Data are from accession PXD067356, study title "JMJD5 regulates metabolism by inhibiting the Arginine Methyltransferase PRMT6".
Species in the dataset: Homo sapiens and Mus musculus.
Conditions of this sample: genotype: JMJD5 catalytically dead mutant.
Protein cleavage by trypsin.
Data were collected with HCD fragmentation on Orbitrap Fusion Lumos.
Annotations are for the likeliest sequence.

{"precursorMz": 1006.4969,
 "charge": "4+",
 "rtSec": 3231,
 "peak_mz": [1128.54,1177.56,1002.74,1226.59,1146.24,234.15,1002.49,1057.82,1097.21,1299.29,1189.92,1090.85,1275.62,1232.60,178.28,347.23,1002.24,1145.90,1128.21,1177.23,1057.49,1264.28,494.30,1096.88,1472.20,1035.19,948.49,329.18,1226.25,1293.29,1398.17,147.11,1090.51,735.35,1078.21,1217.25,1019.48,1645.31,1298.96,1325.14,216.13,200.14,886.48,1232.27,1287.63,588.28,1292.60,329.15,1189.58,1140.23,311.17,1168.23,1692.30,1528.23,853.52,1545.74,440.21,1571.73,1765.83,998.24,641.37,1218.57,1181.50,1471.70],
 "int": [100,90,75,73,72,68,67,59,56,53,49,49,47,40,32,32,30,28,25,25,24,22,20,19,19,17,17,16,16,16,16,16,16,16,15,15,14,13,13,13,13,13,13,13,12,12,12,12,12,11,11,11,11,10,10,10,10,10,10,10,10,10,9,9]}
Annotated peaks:
147.11	y1 +K
234.15	y2 +S
347.23	y3 +L
494.30	y4 +F
641.37	y5 +F
853.52	y7 +VL
886.48	y14++
1096.88	y27+++
1145.90	y28+++ +F
1189.58	y29+++ +M
1232.27	y30+++ +Q
1298.96	y32+++ +AE
200.14	b2 +KA
329.18	b3 +E
588.28	b5 +QM
735.35	b6 +F
1181.50	b10
1528.23	b25++
1057.49	b26+++ +D
1090.51	b27+++ +V
1128.21	b28+++ +L
1177.23	b29+++ +F
1226.25	b30+++ +F
216.13	y2-H2O
311.17	b3-H2O
440.21	b4-NH3
1002.24	precursor-NH3++++
329.15	AEQ internal
1002.49	precursor-NH3++++ 13C
1002.74	precursor-NH3++++ 13C2
1057.82	b26+++ 13C
1090.85	b27+++ 13C
1097.21	y27+++ 13C
1146.24	y28+++ 13C
1177.56	b29+++ 13C
1232.60	y30+++ 13C
1299.29	y32+++ 13C
Top candidate: KAEQMFGEMEVWNAISERDRLEIYEDVLFFLSK (high)
Elemental formula: C182H276N44O55S2
Calculated monoisotopic mass: 4021.9594 Da
Error: -0.2 ppm
Share of listed intensity explained: 64%
Bonds covered: 16 of 32
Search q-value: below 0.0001
Order not fixed by the main ion series: G7-E10, V11-D19, R20-E25